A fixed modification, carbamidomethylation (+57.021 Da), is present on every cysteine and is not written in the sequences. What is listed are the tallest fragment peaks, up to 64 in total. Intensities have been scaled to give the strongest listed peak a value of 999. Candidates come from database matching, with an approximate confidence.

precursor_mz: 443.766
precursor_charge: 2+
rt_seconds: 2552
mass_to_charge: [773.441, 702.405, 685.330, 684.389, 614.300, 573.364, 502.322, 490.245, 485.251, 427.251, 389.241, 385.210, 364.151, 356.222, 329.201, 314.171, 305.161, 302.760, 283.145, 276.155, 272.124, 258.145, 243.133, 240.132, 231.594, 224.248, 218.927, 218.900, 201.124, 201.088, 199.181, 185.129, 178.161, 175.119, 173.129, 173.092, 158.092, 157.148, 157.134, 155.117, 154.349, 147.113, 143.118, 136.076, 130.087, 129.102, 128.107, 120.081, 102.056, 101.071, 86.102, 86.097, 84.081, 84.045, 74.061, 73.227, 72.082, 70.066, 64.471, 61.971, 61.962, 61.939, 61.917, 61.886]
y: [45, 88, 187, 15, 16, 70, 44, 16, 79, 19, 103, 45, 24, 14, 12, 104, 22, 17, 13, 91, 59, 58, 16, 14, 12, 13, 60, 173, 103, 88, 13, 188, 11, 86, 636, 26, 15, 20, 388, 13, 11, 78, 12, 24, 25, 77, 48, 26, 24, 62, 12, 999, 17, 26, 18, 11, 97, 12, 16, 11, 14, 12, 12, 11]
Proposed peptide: LAEALLEK
Certainty: 0.99
Modified residues: none
Elemental formula: C40H71N9O13
Monoisotopic mass: 885.5171 Da
Explained intensity: 58%
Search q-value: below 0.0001
Protein: EG:100G10.7 protein (Spg7, O76867)
Protein positions: 767-774
Precursor neutral mass: 885.517 Da
Ions assigned:
* 84.045 = Imm-E-H2O
* 84.081 = Imm-K-NH3
* 86.097 = Imm-L/I
* 102.056 = Imm-E
* 129.102 = y1-H2O
* 130.087 = y1-NH3
* 147.113 = y1
* 157.134 = a2
* 173.092 = internal AE-CO
* 185.129 = b2
* 201.088 = internal AE
* 243.133 = internal LE
* 258.145 = y2-H2O
* 272.124 = internal AEA
* 276.155 = y2
* 314.171 = b3
* 356.222 = internal LLE
* 385.210 = b4
* 389.241 = y3
* 502.322 = y4
* 573.364 = y5
* 684.389 = y6-H2O
* 702.405 = y6
* 773.441 = y7

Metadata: Sample from Drosophila melanogaster. Experimental condition: material: flight muscle. The proteins were cleaved with trypsin. Run on Q Exactive HF, fragmented with HCD.